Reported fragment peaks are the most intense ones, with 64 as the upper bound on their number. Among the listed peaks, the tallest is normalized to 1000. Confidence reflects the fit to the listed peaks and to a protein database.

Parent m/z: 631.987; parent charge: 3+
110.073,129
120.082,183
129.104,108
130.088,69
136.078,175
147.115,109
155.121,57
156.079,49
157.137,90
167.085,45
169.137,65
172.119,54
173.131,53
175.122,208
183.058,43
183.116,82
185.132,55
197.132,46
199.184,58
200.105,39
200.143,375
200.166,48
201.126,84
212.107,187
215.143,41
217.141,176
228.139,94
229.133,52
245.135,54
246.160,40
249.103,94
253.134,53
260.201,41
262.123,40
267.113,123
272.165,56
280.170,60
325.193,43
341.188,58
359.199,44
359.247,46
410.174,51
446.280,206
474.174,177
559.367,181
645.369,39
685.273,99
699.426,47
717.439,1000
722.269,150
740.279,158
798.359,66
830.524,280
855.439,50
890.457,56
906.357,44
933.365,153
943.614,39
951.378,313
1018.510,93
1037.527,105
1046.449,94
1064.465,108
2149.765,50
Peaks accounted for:
ion	m/z
y1 +R	175.122
y2 +A	246.160
y3 +I	359.247
y4 +S	446.280
y5 +L	559.367
y7 +SA	717.439
y8 +I	830.524
y9 +L	943.614
b2 +EH	267.113
b6	740.279
b8 +PN	951.378
b9 +L	1064.465
y2-NH3	229.133
y7-H2O	699.426
b2-H2O	249.103
b6-H2O	722.269
b8-H2O	933.365
b9-H2O	1046.449
internal AL-CO	157.137
internal IS-CO	173.131
internal IS-H2O	183.116
internal AL	185.132
internal NL-CO	200.143
internal IS	201.126
internal PN	212.107
internal NL	228.139
internal ISA	272.165
internal PNL	325.193
internal SALS	359.199
internal PNM(ox)D	474.174
internal PNM(ox)DPN	685.273
H immonium	110.073
Proposed sequence: EHPNM(ox)DPNLISALSIAR
Match confidence: 99%
Chemical formula: C80H132N24O27S
Theoretical neutral mass: 1892.9414 Da
Explained intensity: 69%
Backbone bonds with an ion: 10 of 16
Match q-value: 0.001
Observed mass: 1892.939 Da

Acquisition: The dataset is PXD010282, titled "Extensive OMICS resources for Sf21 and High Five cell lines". Organisms in this study: Spodoptera frugiperda and Trichoplusia ni. Recorded for this sample: strain: Sf21; material: cells; extract: tryptic peptides, high pH reversed-phase prefractionated; method: MaxQuant Andromeda peak list, HCD FTMS. The protease here was trypsin. Processing: isotope clusters collapsed and converted to charge 1; other peaks left as measured.